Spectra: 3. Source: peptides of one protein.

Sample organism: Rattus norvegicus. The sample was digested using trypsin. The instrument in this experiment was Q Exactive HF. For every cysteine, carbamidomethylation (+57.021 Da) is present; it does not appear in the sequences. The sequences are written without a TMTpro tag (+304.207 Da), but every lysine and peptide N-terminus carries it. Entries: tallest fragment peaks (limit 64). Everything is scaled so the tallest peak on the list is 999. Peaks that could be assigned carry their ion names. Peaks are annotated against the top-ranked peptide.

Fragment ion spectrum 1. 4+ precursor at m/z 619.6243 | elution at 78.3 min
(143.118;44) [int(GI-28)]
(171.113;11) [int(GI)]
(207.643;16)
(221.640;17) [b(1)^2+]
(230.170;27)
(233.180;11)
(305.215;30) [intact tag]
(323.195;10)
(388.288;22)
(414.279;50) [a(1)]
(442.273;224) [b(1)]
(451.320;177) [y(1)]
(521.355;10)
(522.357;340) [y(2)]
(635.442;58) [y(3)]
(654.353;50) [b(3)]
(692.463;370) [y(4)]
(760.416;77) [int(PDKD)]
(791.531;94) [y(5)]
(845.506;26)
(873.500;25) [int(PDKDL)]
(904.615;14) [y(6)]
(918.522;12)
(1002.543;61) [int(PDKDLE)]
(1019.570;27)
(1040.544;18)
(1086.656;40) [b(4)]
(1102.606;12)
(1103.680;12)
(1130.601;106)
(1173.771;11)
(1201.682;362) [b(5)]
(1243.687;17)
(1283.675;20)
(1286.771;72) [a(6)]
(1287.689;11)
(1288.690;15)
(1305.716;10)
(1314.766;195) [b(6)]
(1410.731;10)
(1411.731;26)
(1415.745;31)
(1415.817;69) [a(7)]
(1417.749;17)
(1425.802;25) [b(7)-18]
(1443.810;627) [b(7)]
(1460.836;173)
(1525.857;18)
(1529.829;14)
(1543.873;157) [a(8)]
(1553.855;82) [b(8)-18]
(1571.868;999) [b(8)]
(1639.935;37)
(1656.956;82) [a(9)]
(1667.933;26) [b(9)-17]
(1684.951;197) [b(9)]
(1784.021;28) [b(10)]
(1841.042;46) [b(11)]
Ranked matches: {"HPDKDLEQLVGIAK": "high"}

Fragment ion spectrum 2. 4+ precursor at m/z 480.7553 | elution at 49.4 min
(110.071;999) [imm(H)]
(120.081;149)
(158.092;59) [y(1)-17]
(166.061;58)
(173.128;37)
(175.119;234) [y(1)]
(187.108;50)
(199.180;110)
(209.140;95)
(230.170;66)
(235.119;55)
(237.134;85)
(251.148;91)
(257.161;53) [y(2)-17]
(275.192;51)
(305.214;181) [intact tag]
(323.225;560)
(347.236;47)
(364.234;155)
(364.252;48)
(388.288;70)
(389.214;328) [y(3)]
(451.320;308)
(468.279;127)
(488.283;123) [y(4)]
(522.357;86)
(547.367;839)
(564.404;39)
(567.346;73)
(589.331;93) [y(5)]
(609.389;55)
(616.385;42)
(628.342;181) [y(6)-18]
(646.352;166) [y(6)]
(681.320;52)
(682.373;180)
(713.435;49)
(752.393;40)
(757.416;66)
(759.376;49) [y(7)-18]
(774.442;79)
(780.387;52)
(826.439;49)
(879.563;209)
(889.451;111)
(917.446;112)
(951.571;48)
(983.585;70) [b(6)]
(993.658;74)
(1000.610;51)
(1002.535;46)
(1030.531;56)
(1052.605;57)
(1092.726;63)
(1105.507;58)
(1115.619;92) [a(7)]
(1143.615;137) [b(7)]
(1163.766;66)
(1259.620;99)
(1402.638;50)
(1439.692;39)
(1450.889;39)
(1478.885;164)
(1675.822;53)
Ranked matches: {"LLHVSECMGTVDVR": "high"}

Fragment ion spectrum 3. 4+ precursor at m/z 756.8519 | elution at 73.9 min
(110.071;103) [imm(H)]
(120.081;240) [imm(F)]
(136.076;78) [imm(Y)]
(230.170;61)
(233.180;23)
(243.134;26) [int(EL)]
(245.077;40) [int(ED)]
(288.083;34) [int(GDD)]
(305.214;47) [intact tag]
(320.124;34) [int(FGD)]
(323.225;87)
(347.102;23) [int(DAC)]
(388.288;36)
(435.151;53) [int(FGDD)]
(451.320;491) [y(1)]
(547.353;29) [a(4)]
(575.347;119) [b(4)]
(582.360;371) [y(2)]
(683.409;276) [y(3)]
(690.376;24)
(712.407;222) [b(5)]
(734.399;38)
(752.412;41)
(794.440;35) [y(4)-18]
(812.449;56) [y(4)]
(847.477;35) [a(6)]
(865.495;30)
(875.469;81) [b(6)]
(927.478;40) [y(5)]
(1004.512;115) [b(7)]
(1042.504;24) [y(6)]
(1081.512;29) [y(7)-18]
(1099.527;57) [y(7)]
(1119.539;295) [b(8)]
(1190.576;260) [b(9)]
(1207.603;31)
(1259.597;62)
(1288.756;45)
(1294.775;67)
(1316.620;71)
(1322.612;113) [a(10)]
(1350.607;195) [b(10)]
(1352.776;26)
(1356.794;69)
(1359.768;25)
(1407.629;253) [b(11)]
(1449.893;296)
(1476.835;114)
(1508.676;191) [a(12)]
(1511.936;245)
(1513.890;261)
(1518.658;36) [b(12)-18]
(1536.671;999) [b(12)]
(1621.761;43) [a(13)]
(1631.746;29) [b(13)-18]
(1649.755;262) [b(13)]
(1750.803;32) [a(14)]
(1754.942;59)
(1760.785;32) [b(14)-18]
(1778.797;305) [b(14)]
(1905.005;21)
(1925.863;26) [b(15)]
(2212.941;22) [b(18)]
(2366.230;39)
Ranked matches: {"GGGVHYEDACGELEFGDDETMK": "high"}

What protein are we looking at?
Sodium/calcium exchanger 2 (Slc8a2, P48768).

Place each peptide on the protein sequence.
HPDKDLEQLVGIAK (326-339), LLHVSECMGTVDVR (531-544), GGGVHYEDACGELEFGDDETMK (568-589).

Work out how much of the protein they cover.
Sequence coverage: 50/921 residues, 5%.